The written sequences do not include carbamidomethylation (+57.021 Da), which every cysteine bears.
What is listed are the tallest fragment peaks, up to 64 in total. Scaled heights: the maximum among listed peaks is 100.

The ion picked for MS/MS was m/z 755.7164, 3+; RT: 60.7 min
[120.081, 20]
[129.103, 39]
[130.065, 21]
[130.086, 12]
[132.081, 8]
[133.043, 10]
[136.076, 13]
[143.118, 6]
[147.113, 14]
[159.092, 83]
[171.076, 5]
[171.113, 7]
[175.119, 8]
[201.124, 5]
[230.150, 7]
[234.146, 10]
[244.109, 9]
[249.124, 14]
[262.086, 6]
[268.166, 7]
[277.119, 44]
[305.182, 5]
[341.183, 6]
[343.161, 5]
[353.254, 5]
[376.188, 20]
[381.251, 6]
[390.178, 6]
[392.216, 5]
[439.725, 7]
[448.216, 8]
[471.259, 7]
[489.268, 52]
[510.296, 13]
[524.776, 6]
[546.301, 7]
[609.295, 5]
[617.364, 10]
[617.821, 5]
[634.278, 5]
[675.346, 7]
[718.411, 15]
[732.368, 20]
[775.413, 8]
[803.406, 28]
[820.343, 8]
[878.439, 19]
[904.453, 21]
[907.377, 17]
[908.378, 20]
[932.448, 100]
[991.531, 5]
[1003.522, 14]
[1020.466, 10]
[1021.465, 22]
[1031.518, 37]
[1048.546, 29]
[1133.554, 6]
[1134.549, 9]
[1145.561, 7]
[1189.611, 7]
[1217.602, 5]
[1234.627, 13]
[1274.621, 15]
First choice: RFIEEGAEVWGLCTKPSASK (high)
Modifications: only the fixed ones | Formula: C100H157N27O31S | Explained intensity: 69% | Bonds covered: 16 of 19 | Protein match: 3-oxoacyl-[acyl-carrier-protein] reductase (fabG, Q73Q46) | Residues: 24-43 | Observed mass: 2264.127 Da | Order taken from the database: R1-E4
Annotation:
[120.081, 20] imm. F
[129.103, 39] y1-H2O
[130.065, 21] ?
[130.086, 12] y1-NH3
[132.081, 8] ?
[133.043, 10] imm. C(cam)
[136.076, 13] ?
[143.118, 6] internal GL-CO
[147.113, 14] y1
[159.092, 83] imm. W
[171.076, 5] ?
[171.113, 7] internal GL
[175.119, 8] ?
[201.124, 5] ?
[230.150, 7] internal TK
[234.146, 10] y2
[244.109, 9] internal WG
[249.124, 14] ?
[262.086, 6] internal CT
[268.166, 7] ?
[277.119, 44] ?
[305.182, 5] y3
[341.183, 6] ?
[343.161, 5] internal PSAS
[353.254, 5] ?
[376.188, 20] ?
[381.251, 6] ?
[390.178, 6] ?
[392.216, 5] y4
[439.725, 7] y8++
[448.216, 8] ?
[471.259, 7] y5-H2O
[489.268, 52] y5
[510.296, 13] ?
[524.776, 6] y10++
[546.301, 7] b4
[609.295, 5] ?
[617.364, 10] y6
[617.821, 5] y11++
[634.278, 5] ?
[675.346, 7] b5
[718.411, 15] y7
[732.368, 20] b6
[775.413, 8] a7
[803.406, 28] b7
[820.343, 8] ?
[878.439, 19] y8
[904.453, 21] a8
[907.377, 17] ?
[908.378, 20] ?
[932.448, 100] b8
[991.531, 5] y9
[1003.522, 14] a9
[1020.466, 10] ?
[1021.465, 22] ?
[1031.518, 37] b9
[1048.546, 29] y10
[1133.554, 6] ?
[1134.549, 9] ?
[1145.561, 7] ?
[1189.611, 7] ?
[1217.602, 5] b10
[1234.627, 13] y11
[1274.621, 15] b11

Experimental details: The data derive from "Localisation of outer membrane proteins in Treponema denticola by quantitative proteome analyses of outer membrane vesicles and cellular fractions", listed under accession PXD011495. The sample was prepared from Treponema denticola ATCC 35405. Sample conditions: strain: ATCC 35405. Digestion of the proteins employed trypsin. The mass spectrometer used was Q Exactive, with HCD as the fragmentation method.